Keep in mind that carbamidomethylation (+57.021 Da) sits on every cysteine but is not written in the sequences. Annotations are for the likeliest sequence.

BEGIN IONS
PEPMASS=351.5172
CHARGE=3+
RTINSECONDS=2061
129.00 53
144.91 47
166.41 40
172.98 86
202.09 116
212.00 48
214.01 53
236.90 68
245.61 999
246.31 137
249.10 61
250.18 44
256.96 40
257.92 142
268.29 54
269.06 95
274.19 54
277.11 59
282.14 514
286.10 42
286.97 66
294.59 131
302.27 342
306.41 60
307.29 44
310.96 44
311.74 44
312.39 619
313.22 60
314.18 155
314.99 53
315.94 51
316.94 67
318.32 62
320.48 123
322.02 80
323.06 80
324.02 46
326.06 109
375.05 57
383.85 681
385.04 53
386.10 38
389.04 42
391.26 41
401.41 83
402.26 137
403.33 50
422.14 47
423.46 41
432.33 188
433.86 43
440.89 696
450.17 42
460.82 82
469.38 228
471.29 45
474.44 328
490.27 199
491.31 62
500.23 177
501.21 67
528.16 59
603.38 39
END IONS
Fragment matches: y5 at 490.27; y5²⁺ at 245.61; y6 at 603.38; y6²⁺ at 302.27; y7²⁺ at 383.85; y8²⁺ at 440.89; y9²⁺ at 469.38; b2 at 172.98; b4 at 450.17; b5²⁺ at 282.14; b6²⁺ at 326.06; y3-H2O at 314.18; b3-H2O at 269.06; y6³⁺ or y4²⁺ at 202.09; y5 isotope at 491.31
Peptide call: DGNYISAKGK
ID confidence: firm, 99%
Chemical formula: C45H73N13O16; Theoretical neutral mass: 1051.5298 Da; Precursor mass error: -0.0 ppm; Explained intensity: 51%; Bond coverage: 6 of 9; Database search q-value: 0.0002; Measured neutral mass: 1051.530 Da; Order taken from the database: A7-K10

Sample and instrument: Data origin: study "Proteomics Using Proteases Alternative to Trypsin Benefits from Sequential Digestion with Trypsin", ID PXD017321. The analysed material came from Schizosaccharomyces pombe OY26. Instrument: LTQ Orbitrap Elite, CID. Expect fragment mass errors of up to 0.5 m/z.